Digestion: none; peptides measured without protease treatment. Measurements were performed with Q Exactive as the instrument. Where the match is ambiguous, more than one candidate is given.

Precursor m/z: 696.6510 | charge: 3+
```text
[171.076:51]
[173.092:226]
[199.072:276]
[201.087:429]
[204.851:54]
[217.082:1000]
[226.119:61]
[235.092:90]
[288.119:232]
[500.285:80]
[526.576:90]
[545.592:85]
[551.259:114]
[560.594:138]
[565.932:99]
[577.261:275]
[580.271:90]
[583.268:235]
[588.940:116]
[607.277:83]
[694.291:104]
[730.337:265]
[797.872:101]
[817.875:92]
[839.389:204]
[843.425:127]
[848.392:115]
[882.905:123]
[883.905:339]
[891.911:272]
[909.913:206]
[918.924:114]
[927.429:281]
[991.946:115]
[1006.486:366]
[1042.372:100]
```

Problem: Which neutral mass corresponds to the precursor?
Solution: With 1.00728 as the proton mass, (m/z − 1.00728) × 3 = 2086.931 Da.

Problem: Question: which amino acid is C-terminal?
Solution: S, serine.

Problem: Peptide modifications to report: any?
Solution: No, none to report.

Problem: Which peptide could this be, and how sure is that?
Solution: KNEKDDLYKDSSGNTSAES
Posterior probability: 99%

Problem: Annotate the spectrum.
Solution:
173.09,int. AE-CO
201.09,int. AE
217.08,y2-H2O
226.12,b2-NH3
235.09,y2
288.12,y3-H2O
500.29,b4
730.34,b6
797.87,b14^2
839.39,b15-H2O^2
843.43,b7
848.39,b15^2
882.91,b16-H2O^2
891.91,b16^2
918.92,b17-NH3^2
927.43,b17^2
991.95,b18^2
1006.49,b8

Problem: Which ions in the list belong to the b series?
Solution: b4, b6, b7, b8, b14, b15, b16, b17 and b18.